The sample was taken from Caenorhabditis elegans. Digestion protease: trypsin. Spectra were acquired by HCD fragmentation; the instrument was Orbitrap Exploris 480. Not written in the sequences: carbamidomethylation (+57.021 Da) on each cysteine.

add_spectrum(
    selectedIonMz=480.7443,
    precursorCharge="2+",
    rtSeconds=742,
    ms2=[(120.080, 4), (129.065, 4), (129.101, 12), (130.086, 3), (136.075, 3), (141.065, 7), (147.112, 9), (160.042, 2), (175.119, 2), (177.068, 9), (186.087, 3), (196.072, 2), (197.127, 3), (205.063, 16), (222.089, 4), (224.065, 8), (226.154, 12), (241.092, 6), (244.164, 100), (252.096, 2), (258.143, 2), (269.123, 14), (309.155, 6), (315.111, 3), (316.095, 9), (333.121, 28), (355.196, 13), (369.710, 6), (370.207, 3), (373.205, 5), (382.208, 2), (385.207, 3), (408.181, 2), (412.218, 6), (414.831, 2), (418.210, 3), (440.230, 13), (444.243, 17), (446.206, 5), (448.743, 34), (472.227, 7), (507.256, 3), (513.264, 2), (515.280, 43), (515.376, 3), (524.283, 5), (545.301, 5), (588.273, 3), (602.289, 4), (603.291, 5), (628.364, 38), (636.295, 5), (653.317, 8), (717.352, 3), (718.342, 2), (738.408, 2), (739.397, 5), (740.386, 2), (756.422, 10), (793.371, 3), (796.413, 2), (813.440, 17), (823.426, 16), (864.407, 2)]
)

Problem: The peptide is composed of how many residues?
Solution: It contains 9 residues.

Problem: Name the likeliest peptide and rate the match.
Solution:
* M(ox)GQIAAEPK - confident

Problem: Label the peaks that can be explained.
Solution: y2 = 244.164 | y5 = 515.280 | y6 = 628.364 | precursor-CH4SO^2+ = 448.743 | b3 = 333.121 | y8 = 813.440 | y4 = 444.243 | b2 = 205.063 | b3-CH4SO = 269.123 | y3-H2O = 355.196 | y2-H2O = 226.154 | y1-H2O = 129.101 | y7 = 756.422 | y1 = 147.112 | a2 = 177.068 | b3-NH3 = 316.095 | b7-CH4SO = 653.317 | precursor-NH3^2+ = 472.227 | b2-CH4SO = 141.065 | y7-H2O^2+ = 369.710 | y7-NH3 = 739.397 | b4 = 446.206 | b6-CH4SO = 524.283 | y3 = 373.205 | a4 = 418.210 | GQIA internal = 370.207 | y1-NH3 = 130.086 | GQ internal = 186.087 | b6 = 588.273 | b3-H2O = 315.111 | IAAE internal = 385.207 | y8-NH3 = 796.413 | b4-CH4SO = 382.208 | y5^2+ = 258.143 | y7-H2O = 738.408

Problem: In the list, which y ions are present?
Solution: y1, y2, y3, y4, y5, y6, y7 and y8.

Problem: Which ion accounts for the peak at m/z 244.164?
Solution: You are looking at y2 at m/z 244.164, which corresponds to the last 2 residues (PK), charge 1+.